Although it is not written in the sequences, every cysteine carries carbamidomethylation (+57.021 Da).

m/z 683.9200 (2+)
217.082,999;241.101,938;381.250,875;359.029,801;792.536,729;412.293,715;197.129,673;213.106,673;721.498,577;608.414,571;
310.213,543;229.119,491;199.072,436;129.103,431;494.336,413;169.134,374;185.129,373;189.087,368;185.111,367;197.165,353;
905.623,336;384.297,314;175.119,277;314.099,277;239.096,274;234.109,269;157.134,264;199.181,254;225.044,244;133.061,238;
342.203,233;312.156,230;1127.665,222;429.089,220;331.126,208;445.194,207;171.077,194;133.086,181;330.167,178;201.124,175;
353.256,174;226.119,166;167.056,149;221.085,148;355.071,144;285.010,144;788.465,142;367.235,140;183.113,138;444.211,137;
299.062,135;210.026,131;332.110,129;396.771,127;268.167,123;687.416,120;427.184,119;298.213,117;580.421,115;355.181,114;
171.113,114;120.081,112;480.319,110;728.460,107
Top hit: KLGIPVIAILDTN (prob. 99%)
Calculated mass: 1365.8232 Da | Error: +1.7 ppm | Matched intensity: 43% | Backbone bonds with an ion: 7 of 12 | Species: Mycolicibacterium paratuberculosis | Observed mass: 1365.825 Da
Fragment matches: y1 133.06 | y2 234.11 | b4 412.29 | b6 608.41 | b7 721.50 | b8 792.54 | b8^2+ 396.77 | b9 905.62 | y2-17 217.08 | y3-18 331.13 | y3-17 332.11 | y4-18 444.21 | y4-17 445.19 | a4 384.30 | a6 580.42 | int. GIP 268.17 | int. IAI 298.21 | int. IPV 310.21 | int. LDT-18 312.16 | int. LDT 330.17 | int. ILD 342.20 | int. GIPV 367.24 | int. LGIP 381.25 | int. PVIAI 494.34

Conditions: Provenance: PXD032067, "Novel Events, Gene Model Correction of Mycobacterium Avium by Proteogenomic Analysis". Taxonomy: Mycobacterium avium 104. SDS lysis with sonication, reduction/alkylation, trypsin digestion, C18 StageTip desalting, 12-fraction StageTip basic reversed-phase fractionation; EASY-nLC 1200 C18 120 min gradient on Orbitrap Fusion, positive mode, DDA with HCD (and DIA for unfractionated samples). The sample: strain: 104 (cyan fluorescent protein plasmid); material: cells (cell pellet lysate); medium: 7H9 with albumin dextrose catalase, glycerol, Tween80, kanamycin; time: mid-log phase. The peptides come from proteins digested with trypsin. Recorded on Orbitrap Fusion.